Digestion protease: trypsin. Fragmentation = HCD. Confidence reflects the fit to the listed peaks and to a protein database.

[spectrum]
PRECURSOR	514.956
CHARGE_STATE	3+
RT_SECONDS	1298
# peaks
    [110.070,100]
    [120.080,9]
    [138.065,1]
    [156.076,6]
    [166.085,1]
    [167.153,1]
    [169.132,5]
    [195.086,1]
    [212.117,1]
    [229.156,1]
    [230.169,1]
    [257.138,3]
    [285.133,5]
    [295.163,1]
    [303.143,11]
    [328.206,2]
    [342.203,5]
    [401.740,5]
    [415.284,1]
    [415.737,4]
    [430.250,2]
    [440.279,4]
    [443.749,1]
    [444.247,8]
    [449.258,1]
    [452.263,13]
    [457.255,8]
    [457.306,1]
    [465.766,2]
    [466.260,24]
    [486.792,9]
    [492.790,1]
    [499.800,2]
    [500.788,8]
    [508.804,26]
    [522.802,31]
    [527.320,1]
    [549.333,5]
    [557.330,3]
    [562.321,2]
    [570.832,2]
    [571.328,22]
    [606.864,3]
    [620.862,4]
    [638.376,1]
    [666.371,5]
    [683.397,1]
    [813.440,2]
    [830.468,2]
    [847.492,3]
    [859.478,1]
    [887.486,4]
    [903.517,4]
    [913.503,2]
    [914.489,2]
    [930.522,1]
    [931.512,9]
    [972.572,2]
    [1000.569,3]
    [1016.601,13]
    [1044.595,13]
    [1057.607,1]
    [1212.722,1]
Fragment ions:
y1 +F 166.09
y2 +H 303.14
b2 +[TMT6plex]-AR 457.31
b2++ 229.16
b4 +PE 683.40
b4++ 342.20
b5 +F 830.47
b5++ 415.74
b6 +T 931.51
b6++ 466.26
b7 +L 1044.60
b7++ 522.80
b8++ +P 571.33
b9++ +V 620.86
y2-H2O 285.13
b2-NH3 440.28
b4-NH3 666.37
b5-NH3 813.44
b6-H2O 913.50
b6-NH3 914.49
b6-H2O++ 457.26
b8-H2O++ 562.32
a6 903.52
a7 1016.60
imm. H 110.07
imm. F 120.08
intact tag 230.17
Best candidate: [TMT6plex]-ARPEFTLPVHF
P(correct): 0.99
Chemical formula: C71[13C]4H112N17[15N]O17; Calculated monoisotopic mass: 1541.8557 Da; Specificity: one end was not made by the enzyme; Order taken from the database: A1-R2, P3-E4